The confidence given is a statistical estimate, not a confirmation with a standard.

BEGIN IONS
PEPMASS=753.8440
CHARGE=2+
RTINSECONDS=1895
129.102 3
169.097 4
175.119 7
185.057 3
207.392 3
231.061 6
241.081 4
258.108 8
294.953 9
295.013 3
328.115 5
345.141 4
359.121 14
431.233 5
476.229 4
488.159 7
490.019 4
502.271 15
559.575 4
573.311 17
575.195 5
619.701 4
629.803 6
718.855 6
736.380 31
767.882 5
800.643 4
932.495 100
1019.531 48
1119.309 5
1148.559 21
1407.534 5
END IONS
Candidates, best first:
1. DDQESPVYAAQQR: high, 99%
Mods: none | Chemical formula: C62H95N19O25 | Calculated monoisotopic mass: 1505.6746 Da | Precursor error: -0.8 ppm | Share of listed intensity explained: 79% | Species: Homo sapiens | Order taken from the database: P6-V7
Peak annotations: 175.119 y1 | 231.061 b2 | 258.108 internal-QE | 345.141 internal-QES | 359.121 b3 | 431.233 y3 | 488.159 b4 | 502.271 y4 | 573.311 y5 | 575.195 b5 | 629.803 y11-H2O++ | 736.380 y6 | 932.495 y8 | 1019.531 y9 | 1148.559 y10

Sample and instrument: The sample derives from Homo sapiens. Fragmentation | HCD.